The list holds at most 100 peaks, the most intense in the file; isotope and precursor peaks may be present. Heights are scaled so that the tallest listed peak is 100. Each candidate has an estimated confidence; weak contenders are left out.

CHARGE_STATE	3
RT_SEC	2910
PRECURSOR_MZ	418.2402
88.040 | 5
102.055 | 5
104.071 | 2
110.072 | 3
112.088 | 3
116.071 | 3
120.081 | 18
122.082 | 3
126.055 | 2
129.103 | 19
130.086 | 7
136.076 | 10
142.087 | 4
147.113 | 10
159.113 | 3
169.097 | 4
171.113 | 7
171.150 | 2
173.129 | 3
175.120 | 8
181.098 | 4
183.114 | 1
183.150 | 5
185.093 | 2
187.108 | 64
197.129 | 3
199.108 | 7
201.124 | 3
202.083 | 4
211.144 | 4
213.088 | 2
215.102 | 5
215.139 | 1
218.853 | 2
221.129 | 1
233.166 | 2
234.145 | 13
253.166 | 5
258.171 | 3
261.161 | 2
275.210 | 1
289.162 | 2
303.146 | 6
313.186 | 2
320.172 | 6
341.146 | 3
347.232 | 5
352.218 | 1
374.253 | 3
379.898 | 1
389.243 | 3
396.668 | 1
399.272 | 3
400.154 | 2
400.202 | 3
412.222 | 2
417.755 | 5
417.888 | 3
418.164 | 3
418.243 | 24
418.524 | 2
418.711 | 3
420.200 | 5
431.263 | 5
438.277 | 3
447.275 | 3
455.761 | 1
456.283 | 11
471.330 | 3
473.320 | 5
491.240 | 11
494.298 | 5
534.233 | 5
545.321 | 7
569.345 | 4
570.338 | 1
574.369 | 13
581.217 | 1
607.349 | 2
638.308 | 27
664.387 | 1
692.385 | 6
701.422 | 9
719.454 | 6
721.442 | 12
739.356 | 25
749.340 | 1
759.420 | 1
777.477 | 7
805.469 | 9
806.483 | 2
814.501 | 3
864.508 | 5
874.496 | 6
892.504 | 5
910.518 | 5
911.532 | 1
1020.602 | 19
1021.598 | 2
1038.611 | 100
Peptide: DVYRPKFLSK (prob. 99%)
Calculated mass: 1251.6976 Da
Precursor error: +1.0 ppm
Bonds covered: 8 of 9
From protein: MORC family CW-type zinc finger protein 3 (MORC3, Q14149)
Location: 288-297
Species: Homo sapiens
Precursor neutral mass: 1251.699 Da
Residues the ladder does not order: P5-K6
Fragment ions: 147.113 y1; 234.145 y2; 347.232 y3; 494.298 y4; 719.454 y6; 438.277 y7^2; 1038.611 y8; 569.345 y9^2; 379.898 y9^3; 215.102 b2; 759.420 b6; 129.103 y1-H2O; 130.086 y1-NH3; 1020.602 y8-H2O; 88.040 a1; 187.108 a2; 418.243 prec^3; 173.129 int. LS-CO; 183.114 int. LS-H2O; 201.124 int. LS; 233.166 int. FL-CO; 261.161 int. FL; 320.172 int. YR; 545.321 int. YRPK; 112.088 R-NH3 immonium; 120.081 F immonium; 136.076 Y immonium; 1021.598 y8-H2O iso1

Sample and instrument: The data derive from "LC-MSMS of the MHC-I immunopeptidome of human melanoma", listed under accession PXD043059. The sample originates from Homo sapiens. Sample details: extract: MHC class I immunoprecipitated peptides. The workflow contained no protease digestion step. Instrument = orbitrap.